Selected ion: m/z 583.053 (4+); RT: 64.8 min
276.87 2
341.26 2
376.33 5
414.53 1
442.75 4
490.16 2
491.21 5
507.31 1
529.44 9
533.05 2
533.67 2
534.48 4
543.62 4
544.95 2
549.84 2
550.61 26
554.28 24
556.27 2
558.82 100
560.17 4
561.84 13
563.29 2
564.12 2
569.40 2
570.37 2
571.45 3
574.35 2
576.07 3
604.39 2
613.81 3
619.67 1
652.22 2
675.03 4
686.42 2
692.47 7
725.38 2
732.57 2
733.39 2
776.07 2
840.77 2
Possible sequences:
* (+229.16)-RPS(+79.97)ESDK(+229.16)EEELDK(+229.16) [more likely than not, 75%]
* (+229.16)-RPSES(+79.97)DK(+229.16)EEELDK(+229.16) [less likely, 20%]
The site of the modification is ambiguous.
Organism: Mus musculus
Precursor neutral mass: 2328.183 Da
Labelled peaks (top candidate): 376.33 (y1), 604.39 (y3), 675.03 (y7^2+), 732.57 (y8^2+), 776.07 (y9^2+), 341.26 (b4-H3PO4^2+), 558.82 (precursor-H3PO4^4+)

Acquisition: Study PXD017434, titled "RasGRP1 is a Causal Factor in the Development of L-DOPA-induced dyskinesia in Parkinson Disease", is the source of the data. Organism: Mus musculus. Recorded for this sample: material: striatum; treatment: L-DOPA; extract: phosphopeptide enrichment (Fe-NTA). Digestion of the proteins employed trypsin. Instrument = Orbitrap Fusion; fragmentation = CID. Fragments were measured at unit resolution, so match them within 0.5 m/z.